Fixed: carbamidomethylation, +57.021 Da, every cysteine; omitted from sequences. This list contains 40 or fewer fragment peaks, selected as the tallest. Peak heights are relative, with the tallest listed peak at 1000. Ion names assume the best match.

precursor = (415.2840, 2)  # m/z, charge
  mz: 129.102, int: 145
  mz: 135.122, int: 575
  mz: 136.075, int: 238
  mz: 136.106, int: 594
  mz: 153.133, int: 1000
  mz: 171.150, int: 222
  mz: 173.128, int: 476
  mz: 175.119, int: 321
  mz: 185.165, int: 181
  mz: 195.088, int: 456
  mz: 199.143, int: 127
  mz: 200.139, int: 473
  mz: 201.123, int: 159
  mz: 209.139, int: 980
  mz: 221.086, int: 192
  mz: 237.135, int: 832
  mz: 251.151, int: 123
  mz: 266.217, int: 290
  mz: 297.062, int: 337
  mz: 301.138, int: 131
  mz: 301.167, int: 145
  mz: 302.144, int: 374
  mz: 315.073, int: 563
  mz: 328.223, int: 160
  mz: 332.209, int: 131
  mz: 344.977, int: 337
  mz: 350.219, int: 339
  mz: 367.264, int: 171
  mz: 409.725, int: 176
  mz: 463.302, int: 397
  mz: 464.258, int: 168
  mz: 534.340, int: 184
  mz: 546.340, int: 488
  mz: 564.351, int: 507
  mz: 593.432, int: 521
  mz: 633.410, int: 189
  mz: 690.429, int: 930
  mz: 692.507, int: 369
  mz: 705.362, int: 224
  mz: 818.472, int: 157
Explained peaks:
153.133: y(1)
266.217: y(2)
367.264: y(3)
593.432: y(5)
692.507: y(6)
237.135: b(2)
350.219: b(3)
463.302: b(4)
564.351: b(5)
135.122: y(1)-H2O
136.106: y(1)-NH3
332.209: b(3)-H2O
546.340: b(5)-H2O
209.139: a(2)
328.223: internal-LLT
Top hit: HVLLTIK(+6.02)
Est. probability: 50%
Next best: HVLLTLK(+6.02) 50%
The sequence fits with Ile and with Leu.
Neutral mass: 828.553 Da

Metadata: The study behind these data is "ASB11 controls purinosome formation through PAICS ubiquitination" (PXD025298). Organism(s): Homo sapiens. SILAC-labelled (Arg10/Lys6 vs light) human kidney cells treated with 1 mM MG132 for 16 h; urea lysis, Lys-C/trypsin digestion, anti-K-ε-GG ubiquitin remnant enrichment, nanoLC-MS/MS on Orbitrap Elite. Cleavage enzyme: trypsin. The fragmentation method was HCD.